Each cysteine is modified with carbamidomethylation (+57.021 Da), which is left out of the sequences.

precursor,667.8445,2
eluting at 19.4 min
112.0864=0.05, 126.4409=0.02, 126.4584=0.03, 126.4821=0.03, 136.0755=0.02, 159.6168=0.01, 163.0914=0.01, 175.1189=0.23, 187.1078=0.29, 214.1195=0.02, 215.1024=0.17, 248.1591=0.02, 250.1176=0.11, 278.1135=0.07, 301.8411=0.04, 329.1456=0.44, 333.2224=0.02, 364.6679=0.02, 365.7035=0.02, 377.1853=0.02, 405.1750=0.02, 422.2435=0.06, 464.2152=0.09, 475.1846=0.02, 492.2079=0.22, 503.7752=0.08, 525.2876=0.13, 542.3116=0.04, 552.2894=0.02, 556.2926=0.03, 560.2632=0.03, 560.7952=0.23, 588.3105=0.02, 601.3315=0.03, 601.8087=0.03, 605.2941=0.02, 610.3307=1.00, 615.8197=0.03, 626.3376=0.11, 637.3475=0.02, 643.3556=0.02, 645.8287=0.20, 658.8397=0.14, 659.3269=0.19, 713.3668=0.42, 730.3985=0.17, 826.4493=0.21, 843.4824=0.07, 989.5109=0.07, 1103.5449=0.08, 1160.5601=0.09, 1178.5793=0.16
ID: DVNYISTPNRR (99%)
PTMs: none
Formula: C56H91N19O19
Order not shown by the fragments: P8-R10
Peak annotations:
imm(R-NH3) 112.0864
imm(Y) 136.0755
y(1) 175.1189
a(2) 187.1078
internal VN 214.1195
b(2) 215.1024
internal NY-CO 250.1176
internal NY 278.1135
b(3) 329.1456
y(6)++ 365.7035
y(7)++ 422.2435
a(4) 464.2152
b(4)-NH3 475.1846
b(4) 492.2079
y(8)++ 503.7752
y(4)-NH3 525.2876
y(4) 542.3116
y(9)-NH3++ 552.2894
y(9)++ 560.7952
y(10)-H2O++ 601.3315
b(5) 605.2941
y(10)++ 610.3307
y(5)-NH3 626.3376
y(5) 643.3556
parent-H2O++ 658.8397
parent-NH3++ 659.3269
y(6)-NH3 713.3668
y(6) 730.3985
y(7)-NH3 826.4493
y(7) 843.4824
y(8)-NH3 989.5109
b(10) 1160.5601

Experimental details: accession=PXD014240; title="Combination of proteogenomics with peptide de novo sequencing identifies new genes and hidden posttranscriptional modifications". The sample derives from Sordaria macrospora. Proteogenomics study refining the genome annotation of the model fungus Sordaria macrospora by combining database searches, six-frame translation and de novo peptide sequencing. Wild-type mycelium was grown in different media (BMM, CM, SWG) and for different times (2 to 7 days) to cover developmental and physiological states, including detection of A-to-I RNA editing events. Experimental condition: strain: R19027 (wild type); genotype: wild type; genome: PRJNA391581; material: mycelium; time: 7 days; medium: BMM liquid medium; method: trypsin digestion, pH 8. The proteins had been digested by trypsin.